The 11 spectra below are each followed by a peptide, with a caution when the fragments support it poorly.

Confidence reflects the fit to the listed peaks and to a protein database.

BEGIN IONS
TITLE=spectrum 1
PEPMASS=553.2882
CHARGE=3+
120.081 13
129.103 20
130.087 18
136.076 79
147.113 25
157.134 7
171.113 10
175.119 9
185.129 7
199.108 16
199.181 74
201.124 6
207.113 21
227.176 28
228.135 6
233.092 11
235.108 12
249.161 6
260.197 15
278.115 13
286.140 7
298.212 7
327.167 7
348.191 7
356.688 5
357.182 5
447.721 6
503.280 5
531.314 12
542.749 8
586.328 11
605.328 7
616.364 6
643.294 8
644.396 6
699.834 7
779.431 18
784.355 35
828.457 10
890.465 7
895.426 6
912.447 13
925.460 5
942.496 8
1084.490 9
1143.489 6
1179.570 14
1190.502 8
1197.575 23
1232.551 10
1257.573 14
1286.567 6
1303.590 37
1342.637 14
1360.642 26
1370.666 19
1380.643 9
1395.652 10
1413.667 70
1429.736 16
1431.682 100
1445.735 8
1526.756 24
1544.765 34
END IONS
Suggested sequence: LLAYLGDVAVNGSSIK plus a calcium ion in place of two protons (+37.947 Da), site not determined
Certainty: 90%
Peak assignments:
129.10 y1-H2O
130.09 y1-NH3
136.08 imm. Y
147.11 y1
157.13 int(LA-CO)
171.11 int(LG)
185.13 int(LA)
199.18 a2
201.12 int(SI)
207.11 int(AY-CO)
227.18 b2
235.11 int(AY)
260.20 y2
298.21 b3
348.19 int(LAY)
542.75 y11 2+
605.33 y6
784.36 b7
1084.49 y11
1179.57 y12-H2O
1197.58 y12
1342.64 y13-H2O
1360.64 y13
1380.64 b14-H2O
1413.67 y14-H2O
1431.68 y14
1526.76 y15-H2O
1544.77 y15

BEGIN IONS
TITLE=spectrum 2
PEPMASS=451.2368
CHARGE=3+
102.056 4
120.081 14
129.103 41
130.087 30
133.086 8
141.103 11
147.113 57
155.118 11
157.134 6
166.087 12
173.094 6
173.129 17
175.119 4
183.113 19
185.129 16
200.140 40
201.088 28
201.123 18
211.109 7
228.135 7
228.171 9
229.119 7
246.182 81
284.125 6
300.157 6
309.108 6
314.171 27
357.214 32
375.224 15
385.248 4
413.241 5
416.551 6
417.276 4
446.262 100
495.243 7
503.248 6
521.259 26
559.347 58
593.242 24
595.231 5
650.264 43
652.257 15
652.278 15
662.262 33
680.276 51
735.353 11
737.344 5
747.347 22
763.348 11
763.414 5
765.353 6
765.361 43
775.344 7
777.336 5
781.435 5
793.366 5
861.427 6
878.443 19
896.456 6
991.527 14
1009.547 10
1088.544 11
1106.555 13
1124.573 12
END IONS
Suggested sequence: NLDLDSIIAEVK plus a sodium ion in place of a proton (+21.982 Da), site not determined
Certainty: 90%
Peak assignments:
102.06 imm. E
129.10 y1-H2O
130.09 y1-NH3
147.11 y1
157.13 int(IA-CO)
173.09 int(AE-CO)
173.13 int(SI-CO)
183.11 int(SI-H2O)
185.13 int(IA)
200.14 a2
201.09 int(AE)
201.12 int(SI)
211.11 b2-NH3
228.14 b2
228.17 y2-H2O
229.12 int(LD)
246.18 y2
300.16 int(AEV)
314.17 int(IAE)
357.21 y3-H2O
375.22 y3
385.25 int(SIIA)
413.24 int(IAEV)
446.26 y4
559.35 y5
680.28 b6
793.37 b7
878.44 y8-H2O
896.46 y8
991.53 y9-H2O
1009.55 y9
1088.54 b10-H2O
1106.56 b10
1124.57 y10

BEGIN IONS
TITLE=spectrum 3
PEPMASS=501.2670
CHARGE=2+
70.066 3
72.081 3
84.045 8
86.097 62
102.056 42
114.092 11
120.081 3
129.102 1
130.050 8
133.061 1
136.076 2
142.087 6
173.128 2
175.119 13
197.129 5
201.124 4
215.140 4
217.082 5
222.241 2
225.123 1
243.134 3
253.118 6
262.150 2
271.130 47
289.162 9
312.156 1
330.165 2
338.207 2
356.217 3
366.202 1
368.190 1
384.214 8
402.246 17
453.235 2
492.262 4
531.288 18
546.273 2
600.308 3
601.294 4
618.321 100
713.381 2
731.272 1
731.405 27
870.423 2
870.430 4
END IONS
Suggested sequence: [+27.9949]-IEISELNR
Certainty: 75%
Next best: other, 25%
Peak assignments:
84.05 imm. E-H2O
86.10 imm. L/I
102.06 imm. E
114.09 a1
142.09 b1
173.13 int(IS-CO)
175.12 y1
201.12 int(IS)
217.08 int(SE)
243.13 a2
253.12 b2-H2O
271.13 b2
289.16 y2
312.16 int(EIS-H2O)
330.17 int(EIS)
356.22 a3
366.20 y6 2+
384.21 b3
402.25 y3
453.24 b4-H2O
492.26 parent-H2O 2+
531.29 y4
600.31 y5-H2O
601.29 y5-NH3
618.32 y5
713.38 b6
731.41 y6

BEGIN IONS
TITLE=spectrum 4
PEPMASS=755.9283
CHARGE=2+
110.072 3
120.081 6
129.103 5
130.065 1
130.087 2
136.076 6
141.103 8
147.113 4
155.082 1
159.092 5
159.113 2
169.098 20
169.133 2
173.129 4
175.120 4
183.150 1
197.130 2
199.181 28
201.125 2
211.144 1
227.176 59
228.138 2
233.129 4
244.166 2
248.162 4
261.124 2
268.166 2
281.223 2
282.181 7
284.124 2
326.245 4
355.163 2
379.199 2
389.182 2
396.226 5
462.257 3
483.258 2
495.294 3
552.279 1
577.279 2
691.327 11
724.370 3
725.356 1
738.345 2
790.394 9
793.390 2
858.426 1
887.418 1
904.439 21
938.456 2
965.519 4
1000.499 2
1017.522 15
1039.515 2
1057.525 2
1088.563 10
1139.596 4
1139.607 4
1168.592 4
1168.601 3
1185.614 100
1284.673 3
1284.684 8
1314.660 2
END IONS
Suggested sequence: LLVPAINVNDS[+27.9949]VTK
Certainty: 85%
Next best: other, 15%
Elemental formula: C67H115N17O22
Calculated monoisotopic mass: 1509.8403 Da
Cleavages seen: 11 of 13
Peak assignments:
129.10 y1-H2O
130.09 y1-NH3
141.10 int(PA-CO)
147.11 y1
169.10 int(PA)
169.13 int(VP-CO)
173.13 int(VT-CO)
197.13 int(VP)
199.18 a2
201.13 int(VT)
227.18 b2
248.16 y2
268.17 int(VPA)
282.18 int(PAI)
326.25 b3
396.23 int(PAIN)
462.26 y4
495.29 int(PAINV)
577.28 y5
691.33 y6
790.39 y7
887.42 y8-NH3
904.44 y8
1000.50 y9-NH3
1017.52 y9
1088.56 y10
1168.59 y11-NH3
1185.61 y11
1284.68 y12

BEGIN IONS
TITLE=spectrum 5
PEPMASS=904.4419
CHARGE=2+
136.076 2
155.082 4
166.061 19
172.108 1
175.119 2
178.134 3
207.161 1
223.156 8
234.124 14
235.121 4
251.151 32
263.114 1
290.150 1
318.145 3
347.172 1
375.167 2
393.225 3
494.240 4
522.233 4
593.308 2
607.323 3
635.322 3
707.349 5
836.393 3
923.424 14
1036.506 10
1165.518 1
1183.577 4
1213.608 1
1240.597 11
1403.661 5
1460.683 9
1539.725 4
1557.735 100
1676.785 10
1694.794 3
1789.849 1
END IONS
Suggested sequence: IHPGYGFLSENAEFAR
Certainty: 99%
Elemental formula: C83H118N22O24
Calculated monoisotopic mass: 1806.8689 Da
Cleavages seen: 13 of 15
Peak assignments:
136.08 imm. Y
155.08 int(PG)
175.12 y1
223.16 a2
235.12 int(HP)
251.15 b2
318.15 int(PGY)
375.17 int(PGYG)
393.23 y3
522.23 int(PGYGF)
593.31 y5
635.32 int(PGYGFL)
707.35 y6
836.39 y7
923.42 y8
1036.51 y9
1183.58 y10
1240.60 y11
1403.66 y12
1460.68 y13
1539.73 y14-H2O
1557.74 y14
1676.79 y15-H2O
1694.79 y15

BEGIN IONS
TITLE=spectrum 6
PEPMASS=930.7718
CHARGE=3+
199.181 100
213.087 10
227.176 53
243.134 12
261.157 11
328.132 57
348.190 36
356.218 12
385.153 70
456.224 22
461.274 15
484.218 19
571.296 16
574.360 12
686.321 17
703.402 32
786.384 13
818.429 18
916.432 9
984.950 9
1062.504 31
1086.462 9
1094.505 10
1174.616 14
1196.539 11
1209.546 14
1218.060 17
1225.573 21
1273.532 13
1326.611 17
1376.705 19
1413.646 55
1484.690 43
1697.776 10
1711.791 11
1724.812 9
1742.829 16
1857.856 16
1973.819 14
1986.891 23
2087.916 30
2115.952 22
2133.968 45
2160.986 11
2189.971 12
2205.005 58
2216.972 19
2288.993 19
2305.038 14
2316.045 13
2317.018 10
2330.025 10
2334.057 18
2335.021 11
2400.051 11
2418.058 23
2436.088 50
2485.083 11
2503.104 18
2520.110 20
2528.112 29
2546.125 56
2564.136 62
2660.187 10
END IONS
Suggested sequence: LLETEAFEDNTITTGWLDELISNK with a calcium ion in place of two protons (+37.947 Da); the site is not settled
Certainty: 90%
Peak assignments:
199.18 a2
227.18 b2
243.13 int(LE)
261.16 y2
348.19 y3
356.22 b3
461.27 y4
574.36 y5
703.40 y6
818.43 y7
984.95 y17-H2O 2+
1094.51 y19-NH3 2+
1174.62 y10
1209.55 y21-NH3 2+
1218.06 y21 2+
1376.71 y12
1857.86 y16
1986.89 y17
2087.92 b18
2115.95 y18-H2O
2133.97 y18
2205.01 y19
2216.97 b19
2316.05 y20-H2O
2317.02 y20-NH3
2330.03 b20
2334.06 y20
2418.06 y21-NH3
2546.13 y22-H2O
2564.14 y22
2660.19 y23-NH3

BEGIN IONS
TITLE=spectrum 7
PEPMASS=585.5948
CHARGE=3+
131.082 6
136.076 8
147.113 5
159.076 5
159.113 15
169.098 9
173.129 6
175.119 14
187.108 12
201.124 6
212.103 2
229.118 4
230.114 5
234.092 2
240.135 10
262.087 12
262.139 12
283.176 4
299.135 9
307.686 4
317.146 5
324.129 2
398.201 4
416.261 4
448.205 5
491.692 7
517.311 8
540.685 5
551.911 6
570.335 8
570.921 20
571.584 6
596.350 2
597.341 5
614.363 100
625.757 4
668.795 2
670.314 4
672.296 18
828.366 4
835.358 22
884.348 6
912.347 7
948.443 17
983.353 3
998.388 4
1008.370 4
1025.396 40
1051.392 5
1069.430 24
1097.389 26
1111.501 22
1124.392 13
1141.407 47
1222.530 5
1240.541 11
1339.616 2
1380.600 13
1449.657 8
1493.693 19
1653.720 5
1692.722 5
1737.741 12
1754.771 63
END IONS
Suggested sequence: TC[+57.0215]LLEQENDPTQLR with a calcium ion in place of two protons (+37.947 Da) (unlocalised)
Certainty: 90%
Peak assignments:
175.12 y1
234.09 a2
262.09 b2
307.69 y5 2+
416.26 y3
517.31 y4
551.91 y13 3+
596.35 y5-H2O
597.34 y5-NH3
614.36 y5
625.76 y10-NH3 2+
884.35 a7
912.35 b7
1008.37 b8-H2O
1124.39 b9-NH3
1141.41 b9
1380.60 y11
1493.69 y12
1653.72 y13
1754.77 parent

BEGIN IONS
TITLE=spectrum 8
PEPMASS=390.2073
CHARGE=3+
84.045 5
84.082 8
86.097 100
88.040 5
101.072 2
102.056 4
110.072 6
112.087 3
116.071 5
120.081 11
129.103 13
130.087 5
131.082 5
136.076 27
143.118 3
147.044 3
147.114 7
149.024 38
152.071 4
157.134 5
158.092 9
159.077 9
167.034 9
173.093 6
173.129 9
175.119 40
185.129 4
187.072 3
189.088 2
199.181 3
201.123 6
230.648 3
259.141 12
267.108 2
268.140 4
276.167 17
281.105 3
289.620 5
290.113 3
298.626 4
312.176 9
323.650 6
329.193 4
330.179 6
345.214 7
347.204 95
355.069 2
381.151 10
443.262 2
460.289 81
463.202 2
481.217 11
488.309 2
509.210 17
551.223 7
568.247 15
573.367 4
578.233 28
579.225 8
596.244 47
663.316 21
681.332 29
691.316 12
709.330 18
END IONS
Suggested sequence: DAH[+57.0215]QSLLATR
Certainty: 70%
Next best: other, 30%
Peak assignments:
84.05 imm. Q-NH3
86.10 imm. L/I
88.04 a1
101.07 imm. Q
110.07 imm. H
112.09 imm. R-NH3
157.13 int(LA-CO)
158.09 y1-NH3
159.08 a2
173.09 int(AT)
173.13 int(SL-CO)
175.12 y1
185.13 int(LA)
187.07 b2
201.12 int(SL)
230.65 y4 2+
259.14 y2-NH3
276.17 y2
289.62 b5-H2O 2+
290.11 b5-NH3 2+
298.63 b5 2+
329.19 y3-H2O
330.18 y3-NH3
347.20 y3
381.15 b3
443.26 y4-NH3
460.29 y4
481.22 a4
509.21 b4
568.25 a5
573.37 y5
578.23 b5-H2O
596.24 b5
681.33 a6
691.32 b6-H2O
709.33 b6

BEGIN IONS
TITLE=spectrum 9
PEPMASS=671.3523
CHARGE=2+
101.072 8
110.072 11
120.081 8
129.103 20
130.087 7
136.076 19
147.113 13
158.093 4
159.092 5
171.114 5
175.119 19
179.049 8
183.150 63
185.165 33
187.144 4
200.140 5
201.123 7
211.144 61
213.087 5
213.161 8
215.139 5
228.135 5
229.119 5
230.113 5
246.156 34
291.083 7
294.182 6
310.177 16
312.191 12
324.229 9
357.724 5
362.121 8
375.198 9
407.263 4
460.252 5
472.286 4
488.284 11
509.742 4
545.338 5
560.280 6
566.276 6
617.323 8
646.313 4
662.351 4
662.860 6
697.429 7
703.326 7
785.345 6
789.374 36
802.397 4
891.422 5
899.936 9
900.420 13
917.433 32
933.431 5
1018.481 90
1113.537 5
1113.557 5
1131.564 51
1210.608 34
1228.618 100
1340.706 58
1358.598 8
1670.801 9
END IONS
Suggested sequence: LPLTQD[+57.0215]EIEAR
Certainty: 70%
Next best: other, 30%
Peak assignments:
101.07 imm. Q
158.09 y1-NH3
175.12 y1
183.15 a2
187.14 int(LT-CO)
211.14 b2
215.14 int(LT)
230.11 int(TQ)
246.16 y2
294.18 int(PLT-H2O)
312.19 int(PLT)
324.23 b3
375.20 y3
407.26 b4-H2O
488.28 y4
509.74 y8 2+
617.32 y5
662.35 parent-H2O 2+
789.37 y6
917.43 y7
1018.48 y8
1113.56 y9-H2O
1131.56 y9
1210.61 y10-H2O
1228.62 y10

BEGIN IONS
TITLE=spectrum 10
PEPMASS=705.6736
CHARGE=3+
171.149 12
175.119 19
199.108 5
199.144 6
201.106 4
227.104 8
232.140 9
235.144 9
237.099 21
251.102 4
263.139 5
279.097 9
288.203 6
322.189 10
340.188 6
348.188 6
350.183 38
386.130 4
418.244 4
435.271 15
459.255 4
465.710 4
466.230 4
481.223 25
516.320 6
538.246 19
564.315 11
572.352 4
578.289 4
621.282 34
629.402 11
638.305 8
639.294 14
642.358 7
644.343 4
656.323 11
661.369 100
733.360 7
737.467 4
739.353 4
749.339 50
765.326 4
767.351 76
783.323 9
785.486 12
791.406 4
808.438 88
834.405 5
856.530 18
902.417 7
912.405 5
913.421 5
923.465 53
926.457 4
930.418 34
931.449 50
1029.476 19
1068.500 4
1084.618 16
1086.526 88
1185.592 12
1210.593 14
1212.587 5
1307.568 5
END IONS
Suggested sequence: [+27.9949]-AHLMGTQYVYDFPELFR
Certainty: 90%
Elemental formula: C99H139N23O27S
Calculated monoisotopic mass: 2113.9931 Da
Cleavages seen: 15 of 16
Peak assignments:
175.12 y1
199.11 int(PE-CO)
227.10 int(PE)
235.14 int(YV-CO)
237.10 b2
251.10 int(YD-CO)
263.14 int(YV)
279.10 int(YD)
322.19 y2
340.19 int(PEL)
350.18 b3
418.24 y3-NH3
435.27 y3
465.71 b8 2+
481.22 b4
538.25 b5
564.32 y4
621.28 b6-H2O
639.29 b6
644.34 y5-NH3
661.37 y5
739.35 a7
749.34 b7-H2O
767.35 b7
791.41 y6-NH3
808.44 y6
902.42 a8
912.41 b8-H2O
923.47 y7
930.42 b8
931.45 y15-NH3 2+
1029.48 b9
1086.53 y8
1185.59 y9
1307.57 b11

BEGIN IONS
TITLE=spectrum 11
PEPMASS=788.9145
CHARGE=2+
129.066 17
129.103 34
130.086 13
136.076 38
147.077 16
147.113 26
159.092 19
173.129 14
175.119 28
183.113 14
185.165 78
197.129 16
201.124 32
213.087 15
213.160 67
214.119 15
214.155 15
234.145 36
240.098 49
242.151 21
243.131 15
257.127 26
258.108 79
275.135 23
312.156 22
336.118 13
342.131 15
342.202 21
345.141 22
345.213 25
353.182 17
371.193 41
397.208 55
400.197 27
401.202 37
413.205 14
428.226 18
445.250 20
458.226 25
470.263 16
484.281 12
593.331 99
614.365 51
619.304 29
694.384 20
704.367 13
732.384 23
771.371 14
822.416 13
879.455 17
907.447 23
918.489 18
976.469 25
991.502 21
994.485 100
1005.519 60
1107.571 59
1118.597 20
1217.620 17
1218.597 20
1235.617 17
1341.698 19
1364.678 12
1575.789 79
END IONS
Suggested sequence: VLEQLS[+27.9949]GQTPVYSK
Certainty: 85%
Next best: other, 15%
Elemental formula: C70H113N17O24
Calculated monoisotopic mass: 1575.8144 Da
Cleavages seen: 10 of 13
Peak assignments:
129.10 y1-H2O
130.09 y1-NH3
136.08 imm. Y
147.11 y1
185.17 a2
213.16 b2
234.15 y2
342.20 b3
353.18 int(LEQ-H2O)
371.19 int(LEQ)
397.21 y3
470.26 b4
484.28 int(LEQL)
593.33 y5
694.38 y6
879.46 y8
976.47 y9-H2O
994.49 y9
1107.57 y10
1217.62 y11-H2O
1218.60 y11-NH3
1235.62 y11
1364.68 y12

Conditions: The sample is from Sordaria macrospora. Digested with trypsin. Source instrument: Q Exactive HF. Fragment m/z values are singly charged equivalents where a charge could be assigned, and as recorded otherwise.